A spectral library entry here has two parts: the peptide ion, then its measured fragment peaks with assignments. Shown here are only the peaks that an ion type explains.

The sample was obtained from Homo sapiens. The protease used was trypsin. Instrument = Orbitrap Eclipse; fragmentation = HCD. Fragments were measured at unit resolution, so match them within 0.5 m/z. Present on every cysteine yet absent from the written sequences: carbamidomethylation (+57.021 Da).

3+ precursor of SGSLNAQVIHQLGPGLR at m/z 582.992
110.0,323 [imm H]
145.1,308 [b2]
175.1,456 [y1]
214.1,344 [b3-H2O]
232.1,405 [b3]
499.3,398 [y5]
609.4,341 [y11²⁺]
612.3,417 [y6]
644.9,726 [y12²⁺]
702.1,999 [y13²⁺ or b14²⁺]
Posterior probability: 0.99

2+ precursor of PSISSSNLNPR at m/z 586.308
86.1,181 [imm L/I]
157.1,219 [a2 or y1-H2O]
167.1,176 [b2-H2O]
175.2,58 [y1]
185.1,615 [b2]
255.1,68 [y2-NH3]
270.2,60 [a3]
272.2,180 [y2]
280.1,177 [b3-H2O]
298.1,147 [b3]
357.2,46 [a4]
367.2,64 [b4-H2O]
385.2,103 [b4]
386.2,92 [y3]
499.3,52 [y4]
577.6,115 [precursor-H2O²⁺]
613.4,95 [y5]
614.4,37 [y5 M+1]
700.4,269 [y6]
701.4,58 [y6 M+1]
787.5,432 [y7]
788.5,180 [y7 M+1]
856.5,52 [y8-H2O]
874.5,999 [y8]
875.5,329 [y8 M+1]
900.5,28 [b9]
987.5,398 [y9]
988.6,167 [y9 M+1]
1074.6,345 [y10]
1075.6,203 [y10 M+1]
Posterior probability: 0.99

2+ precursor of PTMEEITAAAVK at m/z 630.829
129.2,447 [y1-H2O]
147.2,520 [y1]
171.2,716 [a2]
181.1,341 [b2-H2O]
199.1,999 [b2]
246.3,158 [y2]
312.1,273 [b3-H2O]
317.3,212 [y3]
330.2,190 [b3]
388.2,157 [y4]
459.2,394 [b4]
560.4,487 [y6]
561.5,208 [y6 M+1]
570.3,149 [b5-H2O]
588.2,224 [b5]
673.4,460 [y7]
701.3,168 [b6]
802.5,354 [y8]
803.7,204 [y8 M+1]
913.5,178 [y9-H2O]
931.6,533 [y9]
932.8,217 [y9 M+1]
1062.7,996 [y10]
1063.6,379 [y10 M+1]
1163.7,642 [y11]
1164.7,191 [y11 M+1]
Posterior probability: 0.99